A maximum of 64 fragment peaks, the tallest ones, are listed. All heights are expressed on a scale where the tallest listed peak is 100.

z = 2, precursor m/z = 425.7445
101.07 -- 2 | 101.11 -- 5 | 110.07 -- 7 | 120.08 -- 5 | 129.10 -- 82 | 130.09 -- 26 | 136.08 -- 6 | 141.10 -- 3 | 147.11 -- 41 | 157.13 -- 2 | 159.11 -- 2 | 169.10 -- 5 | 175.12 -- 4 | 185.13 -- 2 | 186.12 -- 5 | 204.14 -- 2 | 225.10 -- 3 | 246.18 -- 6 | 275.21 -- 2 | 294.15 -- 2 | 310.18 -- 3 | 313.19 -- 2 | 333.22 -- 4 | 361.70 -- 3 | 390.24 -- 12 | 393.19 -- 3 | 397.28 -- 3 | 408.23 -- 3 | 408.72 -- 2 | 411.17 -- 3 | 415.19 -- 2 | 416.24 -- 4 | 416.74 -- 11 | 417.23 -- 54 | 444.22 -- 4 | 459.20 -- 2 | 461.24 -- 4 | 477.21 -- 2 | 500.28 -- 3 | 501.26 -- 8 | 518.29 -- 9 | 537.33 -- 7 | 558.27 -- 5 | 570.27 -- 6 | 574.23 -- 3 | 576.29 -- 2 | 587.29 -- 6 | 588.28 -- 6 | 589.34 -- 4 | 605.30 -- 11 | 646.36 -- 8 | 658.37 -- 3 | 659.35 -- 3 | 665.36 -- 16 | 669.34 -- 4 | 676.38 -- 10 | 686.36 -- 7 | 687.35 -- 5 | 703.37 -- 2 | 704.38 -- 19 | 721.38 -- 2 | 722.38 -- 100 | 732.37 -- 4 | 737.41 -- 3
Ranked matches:
#1 KGFQGSVK (99%)
Precursor error: +4.2 ppm
Share of listed intensity explained: 76%
Protein: Large ribosomal subunit protein uL3 (rpl3, Q6LX10)
Position in protein: 204-211
Protein's organism: Methanococcus maripaludis
Neutral mass: 849.474 Da
Cleavage: one end was not made by the enzyme
Order not fixed by the main ion series: none
Fragment ions:
101.07	imm. Q
101.11	a1
120.08	imm. F
129.10	y1-H2O
130.09	y1-NH3
147.11	y1
169.10	b2-NH3
186.12	b2
246.18	y2
294.15	b6-H2O^2
333.22	y3
390.24	y4
416.74	precursor-H2O^2
417.23	precursor-NH3^2
444.22	b4-NH3
500.28	y5-H2O
518.29	y5
588.28	b6-NH3
605.30	b6
665.36	y6
676.38	a7
686.36	b7-H2O
704.38	b7
722.38	y7

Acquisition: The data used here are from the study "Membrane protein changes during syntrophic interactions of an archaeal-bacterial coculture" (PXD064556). Species listed for the study: Nitratidesulfovibrio vulgaris str. Hildenborough and Methanococcus maripaludis S2. Sample details: treatment: monoculture; material: whole cells; medium: CCMA medium, anaerobic, 37 °C; time: stationary phase. Digestion: trypsin. MS instrument: Orbitrap Exploris 480 | fragmentation: HCD.